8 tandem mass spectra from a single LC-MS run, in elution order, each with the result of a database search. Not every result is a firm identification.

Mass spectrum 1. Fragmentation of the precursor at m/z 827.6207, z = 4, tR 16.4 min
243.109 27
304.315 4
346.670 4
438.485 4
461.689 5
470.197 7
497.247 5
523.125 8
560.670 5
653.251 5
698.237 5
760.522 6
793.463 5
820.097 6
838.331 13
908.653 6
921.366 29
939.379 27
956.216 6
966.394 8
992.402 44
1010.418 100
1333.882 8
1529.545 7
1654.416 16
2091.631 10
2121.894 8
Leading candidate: unidentified
Measured neutral mass: 3306.454 Da

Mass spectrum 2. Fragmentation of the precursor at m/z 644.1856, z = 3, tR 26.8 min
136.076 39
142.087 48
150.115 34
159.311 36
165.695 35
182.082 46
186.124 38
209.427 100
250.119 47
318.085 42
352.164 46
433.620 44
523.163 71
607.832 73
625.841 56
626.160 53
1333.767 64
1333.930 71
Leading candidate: no peptide assigned
Measured neutral mass: 1929.535 Da

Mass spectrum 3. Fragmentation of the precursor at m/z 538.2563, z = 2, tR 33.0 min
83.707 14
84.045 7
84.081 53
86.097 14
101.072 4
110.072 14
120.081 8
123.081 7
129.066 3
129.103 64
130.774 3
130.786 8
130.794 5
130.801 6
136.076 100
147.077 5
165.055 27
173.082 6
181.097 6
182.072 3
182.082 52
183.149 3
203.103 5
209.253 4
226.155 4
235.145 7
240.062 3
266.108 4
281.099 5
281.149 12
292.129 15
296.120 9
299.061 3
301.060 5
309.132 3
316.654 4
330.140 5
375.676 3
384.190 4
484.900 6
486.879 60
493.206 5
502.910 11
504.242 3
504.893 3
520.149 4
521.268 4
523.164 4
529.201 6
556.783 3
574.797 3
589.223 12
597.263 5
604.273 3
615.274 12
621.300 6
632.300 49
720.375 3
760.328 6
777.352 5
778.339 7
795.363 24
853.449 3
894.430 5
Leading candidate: SSKSNQYVY
Confidence in the match: highly likely
Calculated monoisotopic mass: 1074.4982 Da
Measured neutral mass: 1074.498 Da
Annotation: 182.082 = y1 | 281.149 = y2 | 504.242 = b5 | 632.300 = b6 | 316.654 = b6²⁺ | 795.363 = b7 | 894.430 = b8 | 615.274 = b6-NH3 | 777.352 = b7-H2O | 778.339 = b7-NH3 | 147.077 = a2 | 330.140 = int SNQ | 493.206 = int SNQY | 84.045 = Q-NH3 immonium | 84.081 = K-NH3 immonium | 101.072 = Q immonium | 136.076 = Y immonium

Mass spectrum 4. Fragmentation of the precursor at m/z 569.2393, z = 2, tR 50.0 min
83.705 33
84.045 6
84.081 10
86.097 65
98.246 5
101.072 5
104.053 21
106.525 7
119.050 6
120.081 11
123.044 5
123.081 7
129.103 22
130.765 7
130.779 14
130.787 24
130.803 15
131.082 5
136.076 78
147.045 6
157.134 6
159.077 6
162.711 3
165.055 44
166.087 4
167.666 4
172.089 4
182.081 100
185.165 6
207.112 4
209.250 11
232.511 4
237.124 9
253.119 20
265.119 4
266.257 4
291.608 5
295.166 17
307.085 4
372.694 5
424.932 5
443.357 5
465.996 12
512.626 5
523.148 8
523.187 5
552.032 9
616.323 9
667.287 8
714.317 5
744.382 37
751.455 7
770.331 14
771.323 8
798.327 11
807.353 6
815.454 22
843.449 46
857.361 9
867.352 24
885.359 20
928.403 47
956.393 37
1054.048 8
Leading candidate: no confident match
Measured neutral mass: 1136.464 Da

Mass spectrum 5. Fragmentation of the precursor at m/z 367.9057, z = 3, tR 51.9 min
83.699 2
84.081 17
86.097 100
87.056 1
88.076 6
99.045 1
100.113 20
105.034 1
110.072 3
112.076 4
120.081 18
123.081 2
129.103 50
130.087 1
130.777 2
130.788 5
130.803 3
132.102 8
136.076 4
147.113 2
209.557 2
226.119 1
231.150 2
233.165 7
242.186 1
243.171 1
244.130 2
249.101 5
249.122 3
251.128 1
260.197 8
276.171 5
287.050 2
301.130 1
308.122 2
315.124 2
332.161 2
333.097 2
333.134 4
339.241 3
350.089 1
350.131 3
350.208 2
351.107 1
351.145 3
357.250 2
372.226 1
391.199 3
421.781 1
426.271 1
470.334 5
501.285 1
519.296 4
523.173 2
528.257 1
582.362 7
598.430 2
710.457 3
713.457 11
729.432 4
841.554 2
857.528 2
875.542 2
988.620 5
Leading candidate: KFDKLPIKI
Confidence in the match: highly likely
Calculated monoisotopic mass: 1100.6958 Da
Measured neutral mass: 1100.695 Da
Annotation: 132.102 = y1 | 260.197 = y2 | 470.334 = y4 | 276.171 = b2 | 391.199 = b3 | 519.296 = b4 | 729.432 = b6 | 242.186 = y2-H2O | 243.171 = y2-NH3 | 501.285 = b4-H2O | 244.130 = int DK | 339.241 = int KLP | 84.081 = K-NH3 immonium | 86.097 = L/I immonium | 120.081 = F immonium

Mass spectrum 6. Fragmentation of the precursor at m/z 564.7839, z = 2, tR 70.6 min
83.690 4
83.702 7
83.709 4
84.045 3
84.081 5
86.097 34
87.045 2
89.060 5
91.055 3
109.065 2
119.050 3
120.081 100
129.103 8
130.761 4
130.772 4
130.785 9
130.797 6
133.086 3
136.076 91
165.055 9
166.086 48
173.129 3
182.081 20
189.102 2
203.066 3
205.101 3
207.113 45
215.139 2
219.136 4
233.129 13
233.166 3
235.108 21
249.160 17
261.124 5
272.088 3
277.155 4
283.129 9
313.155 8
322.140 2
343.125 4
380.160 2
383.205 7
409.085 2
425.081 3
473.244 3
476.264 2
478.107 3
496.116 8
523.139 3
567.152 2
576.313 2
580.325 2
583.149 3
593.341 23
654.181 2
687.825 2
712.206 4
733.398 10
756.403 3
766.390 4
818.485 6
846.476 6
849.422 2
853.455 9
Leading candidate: no reliable match
Measured neutral mass: 1127.553 Da

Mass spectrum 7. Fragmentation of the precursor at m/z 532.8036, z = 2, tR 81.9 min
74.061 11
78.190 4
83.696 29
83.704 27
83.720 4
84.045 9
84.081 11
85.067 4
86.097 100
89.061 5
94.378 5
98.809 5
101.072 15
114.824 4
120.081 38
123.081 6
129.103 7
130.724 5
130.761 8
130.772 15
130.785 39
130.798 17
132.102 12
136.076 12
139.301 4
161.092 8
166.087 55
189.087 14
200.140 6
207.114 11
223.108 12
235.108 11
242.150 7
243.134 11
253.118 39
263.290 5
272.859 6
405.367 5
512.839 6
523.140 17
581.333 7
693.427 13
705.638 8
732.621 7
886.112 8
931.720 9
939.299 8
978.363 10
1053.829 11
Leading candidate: unassigned
Measured neutral mass: 1063.593 Da

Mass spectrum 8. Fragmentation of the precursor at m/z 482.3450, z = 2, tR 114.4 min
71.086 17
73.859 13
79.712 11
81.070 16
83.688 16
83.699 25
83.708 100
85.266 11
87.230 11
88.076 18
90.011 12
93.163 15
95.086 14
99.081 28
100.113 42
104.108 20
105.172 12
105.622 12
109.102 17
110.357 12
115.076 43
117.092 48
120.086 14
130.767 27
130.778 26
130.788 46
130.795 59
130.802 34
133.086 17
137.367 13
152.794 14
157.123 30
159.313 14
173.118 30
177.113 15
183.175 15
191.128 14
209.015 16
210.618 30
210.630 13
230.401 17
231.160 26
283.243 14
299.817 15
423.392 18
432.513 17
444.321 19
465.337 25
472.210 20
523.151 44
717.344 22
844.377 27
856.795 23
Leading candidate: no peptide assigned
Measured neutral mass: 962.675 Da

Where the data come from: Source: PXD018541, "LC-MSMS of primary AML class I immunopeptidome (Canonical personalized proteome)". The sample is from Homo sapiens. The study sought tumor-specific antigens for an anti-leukemia vaccine by deep profiling of MHC class I-presented peptides from primary acute myeloid leukemia samples of 19 patients. Immunopeptidomes were searched against personalized canonical proteomes derived from each patient's RNA sequencing. One patient sample was expanded as a xenograft tumor in immunodeficient mice. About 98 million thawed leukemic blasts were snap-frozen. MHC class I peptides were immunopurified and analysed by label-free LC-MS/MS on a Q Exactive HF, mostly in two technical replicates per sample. Experimental condition: material: leukemic blasts; clinical group: acute myeloid leukemia; extract: MHC class I peptides. The experiment did not involve protease digestion of the sample. MS used: Q Exactive HF.